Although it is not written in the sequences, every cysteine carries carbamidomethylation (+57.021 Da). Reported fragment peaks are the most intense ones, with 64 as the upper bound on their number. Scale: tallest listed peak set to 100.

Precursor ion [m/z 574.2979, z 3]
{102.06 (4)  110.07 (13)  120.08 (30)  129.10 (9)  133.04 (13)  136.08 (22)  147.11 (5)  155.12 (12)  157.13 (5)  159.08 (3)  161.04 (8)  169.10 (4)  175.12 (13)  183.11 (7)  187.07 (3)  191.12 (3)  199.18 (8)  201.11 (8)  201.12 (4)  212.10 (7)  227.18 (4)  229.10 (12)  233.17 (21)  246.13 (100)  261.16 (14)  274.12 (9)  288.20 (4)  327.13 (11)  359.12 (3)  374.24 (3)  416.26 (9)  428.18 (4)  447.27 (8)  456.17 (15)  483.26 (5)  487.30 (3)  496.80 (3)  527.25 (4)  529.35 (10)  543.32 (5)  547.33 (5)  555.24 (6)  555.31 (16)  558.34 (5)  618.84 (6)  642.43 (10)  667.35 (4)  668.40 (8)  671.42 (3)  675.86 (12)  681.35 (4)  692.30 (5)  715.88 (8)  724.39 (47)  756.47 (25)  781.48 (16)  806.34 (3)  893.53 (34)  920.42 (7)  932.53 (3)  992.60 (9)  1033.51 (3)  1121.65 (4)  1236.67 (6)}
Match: CLPNDEVHNLIQLR - 0.99
Modified residues: only the fixed ones | Chemical formula: C73H121N23O23S | Calculated monoisotopic mass: 1719.8726 Da | Precursor mass error: -0.4 ppm | Cleavages seen: 12 of 13 | Source protein: Phospholipase D1 (PLD1, Q13393) | Location: 1004-1017 | Organism: Homo sapiens | Observed mass: 1719.872 Da | Order not shown by the fragments: C1-L2
Annotated peaks: 175.12 [y1] | 288.20 [y2] | 416.26 [y3] | 529.35 [y4] | 642.43 [y5] | 756.47 [y6] | 893.53 [y7] | 447.27 [y7++] | 992.60 [y8] | 496.80 [y8++] | 1121.65 [y9] | 1236.67 [y10] | 618.84 [y10++] | 675.86 [y11++] | 724.39 [y12++] | 483.26 [y12+++] | 274.12 [b2] | 667.35 [y11-NH3++] | 715.88 [y12-NH3++] | 133.04 [a1] | 246.13 [a2] | 199.18 [int(LI-CO)] | 212.10 [int(PN)] | 227.18 [int(LI)] | 327.13 [int(PND)] | 359.12 [int(NDE)] | 456.17 [int(PNDE)] | 555.24 [int(PNDEV)] | 692.30 [int(PNDEVH)] | 102.06 [imm(E)] | 110.07 [imm(H)]

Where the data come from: Sample source (organism): Homo sapiens. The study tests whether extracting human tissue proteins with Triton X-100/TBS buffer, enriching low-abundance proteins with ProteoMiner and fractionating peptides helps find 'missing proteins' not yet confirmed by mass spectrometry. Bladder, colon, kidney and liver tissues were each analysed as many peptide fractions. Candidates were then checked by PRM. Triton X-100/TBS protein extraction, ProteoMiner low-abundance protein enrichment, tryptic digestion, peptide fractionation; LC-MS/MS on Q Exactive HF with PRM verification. Recorded for this sample: material: bladder tissue; method: LC-MS/MS, Q Exactive HF. The proteins underwent trypsin digestion. Fragmentation by HCD.